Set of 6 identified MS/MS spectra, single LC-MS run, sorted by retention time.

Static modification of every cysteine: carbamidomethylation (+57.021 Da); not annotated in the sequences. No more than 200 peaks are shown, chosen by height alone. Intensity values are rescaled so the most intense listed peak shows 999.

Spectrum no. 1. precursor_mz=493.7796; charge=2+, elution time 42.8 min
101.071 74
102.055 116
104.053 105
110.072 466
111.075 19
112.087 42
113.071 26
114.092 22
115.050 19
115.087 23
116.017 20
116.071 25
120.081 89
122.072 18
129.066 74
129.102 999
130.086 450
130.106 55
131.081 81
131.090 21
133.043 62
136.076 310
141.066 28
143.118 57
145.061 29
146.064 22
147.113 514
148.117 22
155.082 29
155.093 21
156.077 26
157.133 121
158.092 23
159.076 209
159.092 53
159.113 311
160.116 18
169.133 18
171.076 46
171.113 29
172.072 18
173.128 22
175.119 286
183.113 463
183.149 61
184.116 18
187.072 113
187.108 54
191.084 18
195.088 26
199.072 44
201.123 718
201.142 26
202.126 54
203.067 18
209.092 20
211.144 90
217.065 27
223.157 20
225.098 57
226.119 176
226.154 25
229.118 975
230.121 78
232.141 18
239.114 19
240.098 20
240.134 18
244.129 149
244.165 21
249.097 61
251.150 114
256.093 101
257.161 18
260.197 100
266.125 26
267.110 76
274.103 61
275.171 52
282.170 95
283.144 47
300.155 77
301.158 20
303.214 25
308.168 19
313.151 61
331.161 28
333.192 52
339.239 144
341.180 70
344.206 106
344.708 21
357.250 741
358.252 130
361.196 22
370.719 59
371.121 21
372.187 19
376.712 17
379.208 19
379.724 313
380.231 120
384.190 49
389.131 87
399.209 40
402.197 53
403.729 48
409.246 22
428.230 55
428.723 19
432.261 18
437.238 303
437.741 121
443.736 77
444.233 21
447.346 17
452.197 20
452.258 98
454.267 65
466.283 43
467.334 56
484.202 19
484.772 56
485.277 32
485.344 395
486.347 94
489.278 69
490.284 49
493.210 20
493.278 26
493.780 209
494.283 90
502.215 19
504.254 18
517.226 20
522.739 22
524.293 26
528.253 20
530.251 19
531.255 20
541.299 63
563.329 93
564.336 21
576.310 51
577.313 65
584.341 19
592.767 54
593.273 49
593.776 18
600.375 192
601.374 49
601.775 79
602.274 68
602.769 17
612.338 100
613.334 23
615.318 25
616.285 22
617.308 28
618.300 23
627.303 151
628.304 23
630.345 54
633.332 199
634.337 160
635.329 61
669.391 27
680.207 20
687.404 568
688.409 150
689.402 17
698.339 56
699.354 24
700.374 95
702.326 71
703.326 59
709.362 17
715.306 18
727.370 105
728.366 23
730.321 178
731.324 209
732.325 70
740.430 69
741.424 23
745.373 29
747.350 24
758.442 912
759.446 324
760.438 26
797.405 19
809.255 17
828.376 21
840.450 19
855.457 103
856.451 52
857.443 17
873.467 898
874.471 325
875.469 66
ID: LDASDKPLK - near certain, 99%
Intensity explained: 60%
Labelled peaks:
- y1, 147.113
- y2, 260.197
- y3, 357.250
- y4, 485.344
- y5, 600.375
- y6, 687.404
- y6^2+, 344.206
- y7, 758.442
- y7^2+, 379.724
- y8, 873.467
- y8^2+, 437.238
- b2, 229.118
- b3, 300.155
- b5, 502.215
- b8, 840.450
- y1-H2O, 129.102
- y1-NH3, 130.086
- y3-H2O, 339.239
- y4-H2O, 467.334
- y6-H2O, 669.391
- y7-H2O, 740.430
- y7-H2O^2+, 370.719
- y8-H2O, 855.457
- y8-H2O^2+, 428.230
- y8-NH3^2+, 428.723
- b5-H2O, 484.202
- a2, 201.123
- precursor-H2O^2+, 484.772
- precursor^2+, 493.780
- internal AS-CO, 131.081
- internal AS-H2O, 141.066
- internal AS, 159.076
- internal PL-CO, 183.149
- internal DA, 187.072
- internal SD, 203.067
- internal PL, 211.144
- internal KP, 226.154
- internal DK, 244.129
- internal DAS-H2O, 256.093
- internal DAS, 274.103
- internal SDK-H2O, 313.151
- internal SDK, 331.161
- internal DKP, 341.180
- internal DASD, 389.131
- internal ASDK, 402.197
- internal DKPL, 454.267
- y1-H2O isotope, 130.106
- y1-NH3 isotope, 131.090
- y1 isotope, 148.117
- a2 isotope, 202.126
- b2 isotope, 230.121
- b3 isotope, 301.158
- y6^2+ isotope, 344.708
- y3 isotope, 358.252
- y8^2+ isotope, 437.741
- precursor-H2O^2+ isotope, 485.277
- y4 isotope, 486.347
- precursor^2+ isotope, 494.283
- y5 isotope, 601.374
- y6 isotope, 688.409
- y7 isotope, 759.446
- y8 isotope, 874.471
- y8 2nd isotope, 875.469

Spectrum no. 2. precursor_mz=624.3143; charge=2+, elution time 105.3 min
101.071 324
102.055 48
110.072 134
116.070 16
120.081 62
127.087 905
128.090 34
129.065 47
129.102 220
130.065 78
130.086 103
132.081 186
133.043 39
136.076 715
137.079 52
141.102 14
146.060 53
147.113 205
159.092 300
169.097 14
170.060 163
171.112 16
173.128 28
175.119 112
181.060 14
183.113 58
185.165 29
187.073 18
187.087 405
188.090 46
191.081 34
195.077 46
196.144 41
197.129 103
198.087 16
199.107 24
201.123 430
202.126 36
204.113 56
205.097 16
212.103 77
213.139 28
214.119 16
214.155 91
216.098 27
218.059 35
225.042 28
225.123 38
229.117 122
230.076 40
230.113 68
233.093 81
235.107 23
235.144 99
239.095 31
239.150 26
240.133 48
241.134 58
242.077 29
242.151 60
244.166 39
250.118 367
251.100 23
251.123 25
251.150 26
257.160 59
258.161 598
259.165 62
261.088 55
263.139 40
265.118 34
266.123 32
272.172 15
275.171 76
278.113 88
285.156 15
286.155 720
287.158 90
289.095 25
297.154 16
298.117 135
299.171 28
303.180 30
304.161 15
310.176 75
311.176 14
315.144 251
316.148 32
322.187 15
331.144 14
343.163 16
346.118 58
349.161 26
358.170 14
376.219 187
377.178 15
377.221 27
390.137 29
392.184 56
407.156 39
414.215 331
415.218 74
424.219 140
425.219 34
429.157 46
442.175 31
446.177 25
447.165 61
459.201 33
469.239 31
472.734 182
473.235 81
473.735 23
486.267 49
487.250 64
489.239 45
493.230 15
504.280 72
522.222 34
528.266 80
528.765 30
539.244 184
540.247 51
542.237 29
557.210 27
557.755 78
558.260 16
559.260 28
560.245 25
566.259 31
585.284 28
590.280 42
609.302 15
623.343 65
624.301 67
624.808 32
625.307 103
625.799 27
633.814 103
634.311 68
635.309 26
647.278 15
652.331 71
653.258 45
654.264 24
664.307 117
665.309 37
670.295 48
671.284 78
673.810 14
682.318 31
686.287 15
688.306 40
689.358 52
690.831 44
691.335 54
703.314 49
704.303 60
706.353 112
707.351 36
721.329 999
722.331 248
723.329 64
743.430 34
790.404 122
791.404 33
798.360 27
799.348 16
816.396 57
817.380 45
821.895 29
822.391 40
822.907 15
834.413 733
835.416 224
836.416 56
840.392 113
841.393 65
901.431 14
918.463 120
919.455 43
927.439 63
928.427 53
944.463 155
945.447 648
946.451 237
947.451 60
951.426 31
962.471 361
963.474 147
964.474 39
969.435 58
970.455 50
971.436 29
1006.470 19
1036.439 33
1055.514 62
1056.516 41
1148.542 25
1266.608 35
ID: VWQIGCQTQK - near certain, 99%
Intensity explained: 49%
Labelled peaks:
- y1, 147.113
- y2, 275.171
- y3, 376.219
- y4, 504.280
- y5, 664.307
- y6, 721.329
- y7, 834.413
- y8, 962.471
- y9, 1148.542
- b2, 286.155
- b3, 414.215
- y1-H2O, 129.102
- y1-NH3, 130.086
- y2-H2O, 257.160
- y4-H2O, 486.267
- y4-NH3, 487.250
- y5-NH3, 647.278
- y6-H2O, 703.314
- y6-NH3, 704.303
- y7-H2O, 816.396
- y7-NH3, 817.380
- y8-H2O, 944.463
- y8-NH3, 945.447
- y8-H2O^2+, 472.734
- a2, 258.161
- internal IG, 171.112
- internal QT-H2O, 212.103
- internal QI-CO, 214.155
- internal GC, 218.059
- internal QT, 230.113
- internal QI, 242.151
- internal CQ, 289.095
- internal QIG, 299.171
- internal WQ, 315.144
- internal IGC, 331.144
- internal GCQ, 346.118
- internal QTQ, 358.170
- internal GCQT, 447.165
- internal QIGC, 459.201
- immonium Q, 101.071
- immonium C(cam), 133.043
- immonium W, 159.092
- a2 isotope, 259.165
- b2 isotope, 287.158
- internal WQ isotope, 316.148
- y3 isotope, 377.221
- b3 isotope, 415.218
- y8-H2O^2+ isotope, 473.235
- y8-H2O^2+ 2nd isotope, 473.735
- y5 isotope, 665.309
- y6 isotope, 722.331
- y6 2nd isotope, 723.329
- y7 isotope, 835.416
- y7 2nd isotope, 836.416
- y8-NH3 isotope, 946.451
- y8-NH3 2nd isotope, 947.451
- y8 isotope, 963.474
- y8 2nd isotope, 964.474

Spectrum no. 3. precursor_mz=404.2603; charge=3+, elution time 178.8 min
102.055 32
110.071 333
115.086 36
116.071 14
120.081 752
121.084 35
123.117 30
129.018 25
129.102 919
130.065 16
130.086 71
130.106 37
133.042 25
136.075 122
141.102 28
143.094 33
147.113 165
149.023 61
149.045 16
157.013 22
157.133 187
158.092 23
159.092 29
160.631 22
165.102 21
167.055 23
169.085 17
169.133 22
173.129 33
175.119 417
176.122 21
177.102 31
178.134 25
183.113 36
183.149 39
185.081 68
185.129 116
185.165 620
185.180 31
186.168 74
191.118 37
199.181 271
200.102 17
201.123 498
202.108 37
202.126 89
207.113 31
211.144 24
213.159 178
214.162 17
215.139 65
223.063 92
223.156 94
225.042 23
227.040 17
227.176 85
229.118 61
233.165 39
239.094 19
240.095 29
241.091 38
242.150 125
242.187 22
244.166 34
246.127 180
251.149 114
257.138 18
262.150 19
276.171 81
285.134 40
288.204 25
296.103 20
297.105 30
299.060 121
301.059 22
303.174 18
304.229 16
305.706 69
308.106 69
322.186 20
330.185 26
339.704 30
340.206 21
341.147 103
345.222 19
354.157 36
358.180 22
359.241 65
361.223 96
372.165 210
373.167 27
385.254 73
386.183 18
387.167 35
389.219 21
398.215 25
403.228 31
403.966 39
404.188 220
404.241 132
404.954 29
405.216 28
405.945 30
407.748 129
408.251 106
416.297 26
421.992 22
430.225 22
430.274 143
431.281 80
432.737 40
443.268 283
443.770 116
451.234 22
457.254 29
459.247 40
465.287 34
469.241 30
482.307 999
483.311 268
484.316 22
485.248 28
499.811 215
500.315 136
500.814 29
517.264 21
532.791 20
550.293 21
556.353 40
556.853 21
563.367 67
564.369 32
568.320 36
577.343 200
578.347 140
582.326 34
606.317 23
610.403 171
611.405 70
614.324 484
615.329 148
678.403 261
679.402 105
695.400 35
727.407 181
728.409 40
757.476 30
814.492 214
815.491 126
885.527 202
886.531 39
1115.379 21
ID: VLLAGFKPPLR - near certain, 99%
Intensity explained: 39%
Labelled peaks:
- y1, 175.119
- y2, 288.204
- y3, 385.254
- y4, 482.307
- y5, 610.403
- y5^2+, 305.706
- y6, 757.476
- y7, 814.492
- y7^2+, 407.748
- y8, 885.527
- y8^2+, 443.268
- y9^2+, 499.811
- y10^2+, 556.353
- b2, 213.159
- y1-NH3, 158.092
- a2, 185.165
- internal LAG, 242.150
- internal LAGF, 389.219
- immonium F, 120.081
- immonium F isotope, 121.084
- y1 isotope, 176.122
- a2 isotope, 186.168
- b2 isotope, 214.162
- y7^2+ isotope, 408.251
- y8^2+ isotope, 443.770
- y4 isotope, 483.311
- y4 2nd isotope, 484.316
- y9^2+ isotope, 500.315
- y9^2+ 2nd isotope, 500.814
- y10^2+ isotope, 556.853
- y5 isotope, 611.405
- y7 isotope, 815.491
- y8 isotope, 886.531

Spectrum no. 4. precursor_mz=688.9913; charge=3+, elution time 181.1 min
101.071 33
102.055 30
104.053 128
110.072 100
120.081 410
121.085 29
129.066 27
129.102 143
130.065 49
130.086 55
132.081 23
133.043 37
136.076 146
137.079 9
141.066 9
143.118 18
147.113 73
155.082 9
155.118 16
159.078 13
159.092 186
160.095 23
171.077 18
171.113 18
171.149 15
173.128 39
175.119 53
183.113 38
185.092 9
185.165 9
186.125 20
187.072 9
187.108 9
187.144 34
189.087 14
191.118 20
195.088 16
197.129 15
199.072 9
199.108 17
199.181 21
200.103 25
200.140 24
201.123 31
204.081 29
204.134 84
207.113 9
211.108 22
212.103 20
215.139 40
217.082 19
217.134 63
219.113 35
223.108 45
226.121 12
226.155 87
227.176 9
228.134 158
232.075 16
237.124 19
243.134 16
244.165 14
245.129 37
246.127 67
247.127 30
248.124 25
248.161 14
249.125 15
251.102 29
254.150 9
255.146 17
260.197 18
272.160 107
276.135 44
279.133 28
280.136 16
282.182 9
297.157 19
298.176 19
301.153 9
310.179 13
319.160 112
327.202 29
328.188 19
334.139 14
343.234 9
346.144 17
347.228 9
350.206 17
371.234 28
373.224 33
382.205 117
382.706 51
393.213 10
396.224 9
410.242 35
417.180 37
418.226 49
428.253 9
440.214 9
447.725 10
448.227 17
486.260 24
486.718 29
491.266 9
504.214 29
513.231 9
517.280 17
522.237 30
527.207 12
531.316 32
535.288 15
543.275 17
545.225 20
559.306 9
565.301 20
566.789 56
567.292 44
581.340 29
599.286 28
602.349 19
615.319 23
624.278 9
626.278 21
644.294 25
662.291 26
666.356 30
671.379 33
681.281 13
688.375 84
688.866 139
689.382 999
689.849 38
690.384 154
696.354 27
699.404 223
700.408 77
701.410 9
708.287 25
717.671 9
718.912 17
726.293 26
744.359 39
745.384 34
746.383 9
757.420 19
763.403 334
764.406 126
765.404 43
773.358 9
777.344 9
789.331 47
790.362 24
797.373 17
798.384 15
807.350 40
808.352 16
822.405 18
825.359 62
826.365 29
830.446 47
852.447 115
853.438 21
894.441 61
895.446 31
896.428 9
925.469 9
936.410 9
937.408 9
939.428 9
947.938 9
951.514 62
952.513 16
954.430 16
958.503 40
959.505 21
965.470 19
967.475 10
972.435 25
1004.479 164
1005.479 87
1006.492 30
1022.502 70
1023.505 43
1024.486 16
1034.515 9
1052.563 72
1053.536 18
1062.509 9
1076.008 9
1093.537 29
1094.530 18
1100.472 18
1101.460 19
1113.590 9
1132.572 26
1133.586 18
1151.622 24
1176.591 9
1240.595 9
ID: YSTTSDAVFAGAMPTM[Oxidation]ASIK - near certain, 99%
Intensity explained: 40%
Labelled peaks:
- y1, 147.113
- y2, 260.197
- y3, 347.228
- y5, 565.301
- y6, 666.356
- y7, 763.403
- y7^2+, 382.205
- y8, 894.441
- y8^2+, 447.725
- y9, 965.470
- y10, 1022.502
- y11, 1093.537
- y12, 1240.595
- b2, 251.102
- b7, 726.293
- b8, 825.359
- b9, 972.435
- y1-H2O, 129.102
- y1-NH3, 130.086
- y4-NH3^2+, 201.123
- y6-CH4SO, 602.349
- y7-CH4SO, 699.404
- y7-H2O, 745.384
- y7-CH4SO^2+, 350.206
- y8-CH4SO, 830.446
- y10-CH4SO, 958.503
- y10-H2O, 1004.479
- b3-H2O, 334.139
- b7-H2O, 708.287
- b8-H2O, 807.350
- b9-H2O, 954.430
- a2, 223.108
- internal AGA, 200.103
- internal ASI-H2O, 254.150
- internal ASI, 272.160
- internal FAG, 276.135
- internal PTM[Oxidation], 346.144
- internal PTM[Oxidation]A, 417.180
- internal PTM[Oxidation]AS, 504.214
- immonium M, 104.053
- immonium F, 120.081
- immonium Y, 136.076
- immonium F isotope, 121.085
- immonium Y isotope, 137.079
- y7^2+ isotope, 382.706
- y7-CH4SO isotope, 700.408
- y7-CH4SO 2nd isotope, 701.410
- y7-H2O isotope, 746.383
- y7 isotope, 764.406
- y7 2nd isotope, 765.404
- b8-H2O isotope, 808.352
- b8 isotope, 826.365
- y8 isotope, 895.446
- y10-CH4SO isotope, 959.505
- y10-H2O isotope, 1005.479
- y10 isotope, 1023.505
- y11 isotope, 1094.530

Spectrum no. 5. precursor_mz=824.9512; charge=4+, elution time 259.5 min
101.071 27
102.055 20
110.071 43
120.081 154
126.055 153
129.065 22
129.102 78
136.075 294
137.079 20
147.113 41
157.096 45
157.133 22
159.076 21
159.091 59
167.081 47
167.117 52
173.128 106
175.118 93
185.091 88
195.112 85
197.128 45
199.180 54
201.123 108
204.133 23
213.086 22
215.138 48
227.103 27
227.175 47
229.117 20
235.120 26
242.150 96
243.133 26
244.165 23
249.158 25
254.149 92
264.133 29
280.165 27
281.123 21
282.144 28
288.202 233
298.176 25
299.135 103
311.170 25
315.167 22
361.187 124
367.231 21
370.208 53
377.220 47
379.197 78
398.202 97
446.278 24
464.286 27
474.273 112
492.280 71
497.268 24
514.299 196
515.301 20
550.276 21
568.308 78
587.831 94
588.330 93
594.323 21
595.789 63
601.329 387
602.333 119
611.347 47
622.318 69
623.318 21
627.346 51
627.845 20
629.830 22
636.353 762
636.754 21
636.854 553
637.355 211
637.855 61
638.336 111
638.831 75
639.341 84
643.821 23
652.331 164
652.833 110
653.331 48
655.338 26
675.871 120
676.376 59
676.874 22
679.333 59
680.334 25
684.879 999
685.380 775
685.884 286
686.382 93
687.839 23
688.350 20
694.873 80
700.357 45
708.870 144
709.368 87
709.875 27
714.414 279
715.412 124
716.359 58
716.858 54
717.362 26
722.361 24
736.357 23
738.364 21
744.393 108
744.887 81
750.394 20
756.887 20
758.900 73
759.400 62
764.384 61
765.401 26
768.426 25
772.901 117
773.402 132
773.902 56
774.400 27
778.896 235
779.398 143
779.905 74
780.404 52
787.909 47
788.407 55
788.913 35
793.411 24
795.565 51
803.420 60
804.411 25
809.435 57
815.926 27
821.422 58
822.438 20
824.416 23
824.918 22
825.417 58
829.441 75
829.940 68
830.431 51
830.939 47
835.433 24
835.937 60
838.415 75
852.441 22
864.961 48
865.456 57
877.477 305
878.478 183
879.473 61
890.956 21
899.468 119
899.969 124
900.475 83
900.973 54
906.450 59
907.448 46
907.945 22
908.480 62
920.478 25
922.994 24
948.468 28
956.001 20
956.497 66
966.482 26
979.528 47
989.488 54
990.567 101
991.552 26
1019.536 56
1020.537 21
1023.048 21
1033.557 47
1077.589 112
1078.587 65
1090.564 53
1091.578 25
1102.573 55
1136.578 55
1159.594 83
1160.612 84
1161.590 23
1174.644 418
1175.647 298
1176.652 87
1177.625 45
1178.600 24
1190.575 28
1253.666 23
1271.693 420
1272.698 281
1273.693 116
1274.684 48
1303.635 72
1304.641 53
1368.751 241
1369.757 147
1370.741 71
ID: AGLPSNVGLWGHQGGILASLPPPSLYLSPELR - near certain, 99%
Intensity explained: 68%
Labelled peaks:
- y1, 175.118
- y2, 288.202
- y4, 514.299
- y5, 601.329
- y6, 714.414
- y7, 877.477
- y8, 990.567
- y9, 1077.589
- y10, 1174.644
- y10^2+, 587.831
- y11, 1271.693
- y11^2+, 636.353
- y12, 1368.751
- y12^2+, 684.879
- b2, 129.065
- b3, 242.150
- b15^2+, 716.359
- b16^2+, 772.901
- b17^2+, 829.441
- b18^2+, 864.961
- b19^2+, 908.480
- y4-NH3, 497.268
- y11-H2O^2+, 627.346
- y12-H2O^2+, 675.871
- y26-NH3^2+, 1370.741
- b7-NH3, 622.318
- b16-NH3^2+, 764.384
- b19-H2O^2+, 899.468
- b20-NH3^2+, 956.497
- a2, 101.071
- internal VG-CO, 129.102
- internal VG, 157.096
- internal AS, 159.076
- internal PS-H2O, 167.081
- internal PP-CO, 167.117
- internal SL-CO, 173.128
- internal PS, 185.091
- internal PP, 195.112
- internal IL-CO, 199.180
- internal SL, 201.123
- internal EL-CO, 215.138
- internal PE, 227.103
- internal IL, 227.175
- internal EL, 243.133
- internal PPS-H2O, 264.133
- internal LPS-H2O, 280.165
- internal PSN-H2O, 281.123
- internal PPS, 282.144
- internal LPS, 298.176
- internal PSN, 299.135
- internal PPPS, 379.197
- internal PSNV, 398.202
- internal PPPSL, 492.280
- internal PSNVGL, 568.308
- immonium E, 102.055
- immonium H, 110.071
- immonium Y, 136.075
- immonium W, 159.091
- immonium Y isotope, 137.079
- y4 isotope, 515.301
- y10^2+ isotope, 588.330
- y5 isotope, 602.333
- b7-NH3 isotope, 623.318
- y11-H2O^2+ isotope, 627.845
- y11^2+ isotope, 636.854
- y11^2+ 2nd isotope, 637.355
- y11^2+ 3rd isotope, 637.855
- y12-H2O^2+ isotope, 676.376
- y12-H2O^2+ 2nd isotope, 676.874
- y12^2+ isotope, 685.380
- y12^2+ 2nd isotope, 685.884
- y12^2+ 3rd isotope, 686.382
- y6 isotope, 715.412
- b15^2+ isotope, 716.858
- b15^2+ 2nd isotope, 717.362
- b16^2+ isotope, 773.402
- b16^2+ 2nd isotope, 773.902
- b16^2+ 3rd isotope, 774.400
- b17^2+ isotope, 829.940
- b18^2+ isotope, 865.456
- y7 isotope, 878.478
- b19-H2O^2+ isotope, 899.969
- b19-H2O^2+ 2nd isotope, 900.475
- b19-H2O^2+ 3rd isotope, 900.973
- y9 isotope, 1078.587
- y10 isotope, 1175.647
- y10 2nd isotope, 1176.652
- y11 isotope, 1272.698
- y11 2nd isotope, 1273.693
- y12 isotope, 1369.757

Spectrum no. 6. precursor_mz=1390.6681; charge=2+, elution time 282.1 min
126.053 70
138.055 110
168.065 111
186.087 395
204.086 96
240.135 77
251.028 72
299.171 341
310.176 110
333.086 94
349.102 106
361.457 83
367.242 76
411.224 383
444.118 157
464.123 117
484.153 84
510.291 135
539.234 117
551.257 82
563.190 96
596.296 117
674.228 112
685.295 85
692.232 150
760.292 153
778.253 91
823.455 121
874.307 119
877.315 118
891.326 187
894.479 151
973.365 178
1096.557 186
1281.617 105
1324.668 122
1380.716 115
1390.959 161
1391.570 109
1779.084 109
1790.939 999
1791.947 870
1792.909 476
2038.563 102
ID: NAIEDGCMVPGAGAIEVAMAEALVTYK - very likely, 90%
Intensity explained: 59%
Labelled peaks:
- y2, 310.176
- y3, 411.224
- y4, 510.291
- y7, 823.455
- y10, 1096.557
- y12, 1324.668
- y18, 1790.939
- b2, 186.087
- b3, 299.171
- b7, 760.292
- b8, 891.326
- b8-NH3, 874.307
- b9-NH3, 973.365
- internal DGC, 333.086
- internal GCM, 349.102
- internal DGCM, 464.123
- y18 isotope, 1791.947

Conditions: The sample under study is from Homo sapiens. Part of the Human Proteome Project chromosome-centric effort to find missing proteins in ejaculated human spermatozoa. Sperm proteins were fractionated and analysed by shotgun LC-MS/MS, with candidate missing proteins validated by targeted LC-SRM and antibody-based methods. The sample: material: ejaculated spermatozoa. Digestion protease: trypsin. The technique used to fragment the peptides was HCD.